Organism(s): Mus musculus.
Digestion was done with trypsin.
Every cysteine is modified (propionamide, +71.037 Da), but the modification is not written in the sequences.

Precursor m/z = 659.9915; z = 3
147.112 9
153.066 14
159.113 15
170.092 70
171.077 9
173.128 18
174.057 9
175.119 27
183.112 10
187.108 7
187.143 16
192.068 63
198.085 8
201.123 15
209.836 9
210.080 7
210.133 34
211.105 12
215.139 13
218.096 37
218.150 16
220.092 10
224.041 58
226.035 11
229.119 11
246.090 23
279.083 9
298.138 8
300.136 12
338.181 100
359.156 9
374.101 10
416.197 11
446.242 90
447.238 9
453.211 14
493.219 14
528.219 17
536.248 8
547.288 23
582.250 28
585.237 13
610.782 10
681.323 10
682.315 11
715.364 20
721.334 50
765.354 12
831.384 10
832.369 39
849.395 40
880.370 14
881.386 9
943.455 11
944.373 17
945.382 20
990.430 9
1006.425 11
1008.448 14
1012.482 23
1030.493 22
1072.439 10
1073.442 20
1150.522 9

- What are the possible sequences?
  VKTEQELDSVQCTPMAK (confident, 99%)

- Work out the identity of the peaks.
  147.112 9 y1+
153.066 14 unassigned
159.113 15 unassigned
170.092 70 unassigned
171.077 9 unassigned
173.128 18 unassigned
174.057 9 unassigned
175.119 27 unassigned
183.112 10 unassigned
187.108 7 unassigned
187.143 16 unassigned
192.068 63 unassigned
198.085 8 unassigned
201.123 15 y2-NH3+
209.836 9 unassigned
210.080 7 unassigned
210.133 34 unassigned
211.105 12 unassigned
215.139 13 unassigned
218.096 37 unassigned
218.150 16 y2+
220.092 10 unassigned
224.041 58 unassigned
226.035 11 unassigned
229.119 11 unassigned
246.090 23 unassigned
279.083 9 unassigned
298.138 8 unassigned
300.136 12 int PMA
338.181 100 unassigned
359.156 9 int TEQ
374.101 10 unassigned
416.197 11 y7-H2O++
446.242 90 y4+
447.238 9 unassigned
453.211 14 unassigned
493.219 14 unassigned
528.219 17 unassigned
536.248 8 unassigned
547.288 23 y5+
582.250 28 unassigned
585.237 13 unassigned
610.782 10 unassigned
681.323 10 unassigned
682.315 11 unassigned
715.364 20 b6+
721.334 50 y6+
765.354 12 unassigned
831.384 10 y7-H2O+
832.369 39 y7-NH3+
849.395 40 y7+
880.370 14 unassigned
881.386 9 unassigned
943.455 11 unassigned
944.373 17 unassigned
945.382 20 unassigned
990.430 9 unassigned
1006.425 11 unassigned
1008.448 14 unassigned
1012.482 23 b9-H2O+
1030.493 22 b9+
1072.439 10 unassigned
1073.442 20 unassigned
1150.522 9 y10+

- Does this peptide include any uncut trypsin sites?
  The peptide has 1, after K2.